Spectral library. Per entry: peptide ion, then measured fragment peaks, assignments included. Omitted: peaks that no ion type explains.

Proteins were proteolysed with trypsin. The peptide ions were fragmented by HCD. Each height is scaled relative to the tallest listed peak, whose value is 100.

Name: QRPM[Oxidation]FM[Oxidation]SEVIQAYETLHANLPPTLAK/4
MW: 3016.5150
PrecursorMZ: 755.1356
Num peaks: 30
102.055 10 imm(E)
110.072 26 imm(H)
120.081 55 imm(F)
129.103 39 y1-H2O
136.076 38 imm(Y)
147.113 12 y1
200.139 10 y2-H2O
201.123 41 y2-NH3
218.150 28 y2
229.118 30 int(EV)
242.150 22 int(IQ)
268.140 13 b2-NH3
285.168 41 b2
313.187 9 int(IQA)
480.281 11 int(PPTLA)
511.214 8 b8-H2O(2+)
520.221 12 b8(2+)
529.256 12 b4
529.335 9 y5
531.306 7 y10(2+)
626.387 100 y6
676.324 27 b5
819.945 21 y15(2+)
823.354 9 b6
853.517 9 y8
924.550 28 y9
975.439 10 b8-CH4SO
1039.433 27 b8
1061.608 27 y10
1074.499 9 b18-NH3(2+)
Estimated probability: 99%